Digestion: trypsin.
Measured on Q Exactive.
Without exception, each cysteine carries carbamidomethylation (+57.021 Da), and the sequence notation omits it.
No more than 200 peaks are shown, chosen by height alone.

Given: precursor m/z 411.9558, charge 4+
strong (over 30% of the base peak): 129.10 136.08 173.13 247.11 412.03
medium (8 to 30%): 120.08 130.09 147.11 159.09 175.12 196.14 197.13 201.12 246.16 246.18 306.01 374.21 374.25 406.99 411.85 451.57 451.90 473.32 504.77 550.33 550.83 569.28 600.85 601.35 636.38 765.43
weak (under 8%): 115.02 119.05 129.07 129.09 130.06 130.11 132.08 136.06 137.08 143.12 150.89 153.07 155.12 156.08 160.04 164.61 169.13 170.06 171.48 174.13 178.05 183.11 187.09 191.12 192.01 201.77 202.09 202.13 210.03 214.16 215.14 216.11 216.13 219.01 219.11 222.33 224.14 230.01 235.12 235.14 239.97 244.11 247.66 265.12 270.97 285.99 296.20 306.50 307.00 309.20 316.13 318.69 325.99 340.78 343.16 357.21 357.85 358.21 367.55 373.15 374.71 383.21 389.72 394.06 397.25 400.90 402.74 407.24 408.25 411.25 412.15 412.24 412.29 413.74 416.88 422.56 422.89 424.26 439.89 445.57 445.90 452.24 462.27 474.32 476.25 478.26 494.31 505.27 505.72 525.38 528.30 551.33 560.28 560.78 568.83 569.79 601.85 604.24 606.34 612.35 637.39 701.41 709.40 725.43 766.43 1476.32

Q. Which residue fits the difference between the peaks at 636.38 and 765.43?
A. The residue mass of glutamate (E) is 129.04, which matches the gap of 129.05.

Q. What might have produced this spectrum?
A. EYSKEGWEYVKAR
Confidence: 99%

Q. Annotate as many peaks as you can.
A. 136.08 [Imm-Y]; 137.08 [Imm-Y isotope]; 159.09 [Imm-W]; 175.12 [y1]; 246.16 [y2]; 265.12 [a2]; 318.69 [y5^2]; 374.21 [y6-H2O^2]; 374.25 [y3]; 374.71 [y6-H2O^2 isotope]; 383.21 [y6^2]; 422.56 [y10^3]; 422.89 [y10^3 isotope]; 451.57 [y11^3]; 451.90 [y11^3 isotope]; 452.24 [y11^3 2nd isotope]; 462.27 [internal-YVKA]; 473.32 [y4]; 474.32 [y4 isotope]; 476.25 [y7^2]; 504.77 [y8^2]; 505.27 [y8^2 isotope]; 560.28 [y9-H2O^2]; 560.78 [y9-H2O^2 isotope]; 569.28 [y9^2]; 569.79 [y9^2 isotope]; 636.38 [y5]; 637.39 [y5 isotope]; 765.43 [y6]; 766.43 [y6 isotope]

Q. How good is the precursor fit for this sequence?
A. By calculation the m/z is 411.9559, which means an error of -0.2 ppm.